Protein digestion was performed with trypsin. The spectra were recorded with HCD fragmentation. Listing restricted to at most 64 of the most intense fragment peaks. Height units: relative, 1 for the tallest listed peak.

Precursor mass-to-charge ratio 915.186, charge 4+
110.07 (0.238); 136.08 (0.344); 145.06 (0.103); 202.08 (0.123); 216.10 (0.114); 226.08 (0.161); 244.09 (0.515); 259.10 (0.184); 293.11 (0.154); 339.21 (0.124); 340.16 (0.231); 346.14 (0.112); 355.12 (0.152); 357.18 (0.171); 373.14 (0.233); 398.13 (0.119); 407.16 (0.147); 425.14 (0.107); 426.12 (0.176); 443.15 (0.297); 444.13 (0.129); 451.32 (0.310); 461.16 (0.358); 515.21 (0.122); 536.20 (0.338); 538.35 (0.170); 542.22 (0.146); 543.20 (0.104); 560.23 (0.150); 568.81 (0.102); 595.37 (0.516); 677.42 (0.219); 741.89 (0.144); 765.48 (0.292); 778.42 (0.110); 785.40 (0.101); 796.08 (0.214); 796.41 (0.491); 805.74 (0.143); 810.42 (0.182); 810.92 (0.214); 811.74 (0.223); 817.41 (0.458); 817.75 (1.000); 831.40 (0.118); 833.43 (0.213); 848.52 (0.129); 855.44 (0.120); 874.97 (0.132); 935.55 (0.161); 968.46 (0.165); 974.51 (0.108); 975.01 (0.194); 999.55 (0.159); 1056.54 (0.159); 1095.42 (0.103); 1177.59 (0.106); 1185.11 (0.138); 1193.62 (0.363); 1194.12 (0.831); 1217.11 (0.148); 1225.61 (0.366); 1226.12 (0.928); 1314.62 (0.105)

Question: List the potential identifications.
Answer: SGNSDVYENEIPGGQYTNLHFQAHSM(ox)GLGSK(tmtpro)
Chance of being right: 0.99

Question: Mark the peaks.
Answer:
- 451.32: y1
- 538.35: y2
- 595.37: y3
- 765.48: y5
- 999.55: y7
- 568.81: y8^2
- 741.89: y11^2
- 810.42: y12^2
- 974.51: y15^2
- 1225.61: y20^2
- 817.41: y20^3
- 145.06: b2
- 259.10: b3
- 346.14: b4
- 461.16: b5
- 560.23: b6
- 1095.42: b10
- 848.52: y6-CH4SO
- 935.55: y7-CH4SO
- 778.42: y12-CH4SO^2
- 1193.62: y20-CH4SO^2
- 1217.11: y20-NH3^2
- 443.15: b5-H2O
- 444.13: b5-NH3
- 542.22: b6-H2O
- 543.20: b6-NH3
- 340.16: int PGGQ
- 355.12: int ENE-H2O
- 357.18: int NEI
- 373.14: int ENE
- 407.16: int YEN
- 536.20: int YENE
- 110.07: H immonium
- 136.08: Y immonium
- 810.92: y12^2 isotope
- 817.75: y20^3 isotope
- 975.01: y15^2 isotope
- 1194.12: y20-CH4SO^2 isotope
- 1226.12: y20^2 isotope

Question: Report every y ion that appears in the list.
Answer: y1, y2, y3, y5, y7, y8, y11, y12, y15 and y20.

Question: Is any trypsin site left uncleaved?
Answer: No, none.

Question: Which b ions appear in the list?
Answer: b2, b3, b4, b5, b6 and b10.

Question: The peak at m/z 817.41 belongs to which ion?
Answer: m/z 817.41 is assigned as y20^3, that is, the last 20 residues (PGGQYTNLHFQAHSMGLGSK), charge 3+.